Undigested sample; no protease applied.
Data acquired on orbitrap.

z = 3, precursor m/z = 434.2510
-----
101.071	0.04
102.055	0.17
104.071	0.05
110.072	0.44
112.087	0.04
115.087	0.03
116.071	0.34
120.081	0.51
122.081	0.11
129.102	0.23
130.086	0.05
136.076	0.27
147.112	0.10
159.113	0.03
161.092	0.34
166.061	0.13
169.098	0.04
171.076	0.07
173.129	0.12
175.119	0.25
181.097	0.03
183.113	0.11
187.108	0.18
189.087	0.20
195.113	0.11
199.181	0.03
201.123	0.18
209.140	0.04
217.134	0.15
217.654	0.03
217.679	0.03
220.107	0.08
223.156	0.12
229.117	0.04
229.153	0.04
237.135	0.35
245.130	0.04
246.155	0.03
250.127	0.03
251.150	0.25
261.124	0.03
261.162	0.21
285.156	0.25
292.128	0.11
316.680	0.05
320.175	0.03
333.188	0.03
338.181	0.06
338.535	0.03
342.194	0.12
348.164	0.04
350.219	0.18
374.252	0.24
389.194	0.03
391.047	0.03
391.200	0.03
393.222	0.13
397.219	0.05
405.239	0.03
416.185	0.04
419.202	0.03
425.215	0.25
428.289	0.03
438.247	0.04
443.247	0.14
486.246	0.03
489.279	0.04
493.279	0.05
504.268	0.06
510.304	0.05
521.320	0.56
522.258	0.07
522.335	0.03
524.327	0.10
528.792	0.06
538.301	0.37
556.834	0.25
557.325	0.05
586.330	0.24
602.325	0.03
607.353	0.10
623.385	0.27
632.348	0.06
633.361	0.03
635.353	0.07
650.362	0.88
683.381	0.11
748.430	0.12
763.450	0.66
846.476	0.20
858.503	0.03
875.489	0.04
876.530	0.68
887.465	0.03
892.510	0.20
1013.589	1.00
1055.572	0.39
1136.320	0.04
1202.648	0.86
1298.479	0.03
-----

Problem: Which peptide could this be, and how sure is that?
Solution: STVHLIEFARK (0.99)

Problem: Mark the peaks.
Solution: y1 147.112, y3 374.252, y4 521.320, y4^2+ 261.162, y5 650.362, y6 763.450, y7 876.530, y8 1013.589, y8^3+ 338.535, y9^2+ 556.834, y10^2+ 607.353, y10^3+ 405.239, b2 189.087, b4 425.215, b5 538.301, y1-18 129.102, y1-17 130.086, y5-18 632.348, y5-18^2+ 316.680, b2-18 171.076, a2 161.092, a4 397.219, a5 510.304, internal-TV-28 173.129, internal-TV-18 183.113, internal-TV 201.123, internal-VH-28 209.140, internal-HL-28 223.156, internal-VH 237.135, internal-HL 251.150, internal-TVH 338.181, internal-VHL 350.219, internal-HLIE 493.279, immonium E 102.055, immonium H 110.072, immonium R-17 112.087, immonium F 120.081